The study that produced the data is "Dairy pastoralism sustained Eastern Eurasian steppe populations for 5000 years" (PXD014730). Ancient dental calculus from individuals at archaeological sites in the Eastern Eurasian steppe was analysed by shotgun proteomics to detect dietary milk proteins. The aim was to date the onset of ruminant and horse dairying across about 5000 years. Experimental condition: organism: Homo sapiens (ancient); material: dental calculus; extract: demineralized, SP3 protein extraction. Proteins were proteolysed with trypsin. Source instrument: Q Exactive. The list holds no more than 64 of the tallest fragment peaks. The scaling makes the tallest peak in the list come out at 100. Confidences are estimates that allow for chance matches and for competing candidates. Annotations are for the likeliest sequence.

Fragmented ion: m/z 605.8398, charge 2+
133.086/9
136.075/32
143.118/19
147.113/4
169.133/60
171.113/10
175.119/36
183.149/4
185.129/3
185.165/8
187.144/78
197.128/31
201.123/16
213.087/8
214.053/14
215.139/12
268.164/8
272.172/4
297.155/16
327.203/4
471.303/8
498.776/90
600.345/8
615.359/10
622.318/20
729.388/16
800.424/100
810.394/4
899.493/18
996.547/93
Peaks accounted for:
VA-CO internal	143.118
VA internal	171.113
y1	175.119
a2	187.144
b2-H2O	197.128
b2	215.139
PVA internal	268.164
y2	272.172
y4	471.303
y9 2+	498.776
y5	600.345
y6	729.388
y7	800.424
y8	899.493
y9	996.547
Candidates:
1. TIPVAEEAKPR (very strong)
Formula: C53H91N15O17 | Precursor error: -5.5 ppm | Measured neutral mass: 1209.665 Da | Residues the ladder does not order: T1-I2, A8-K9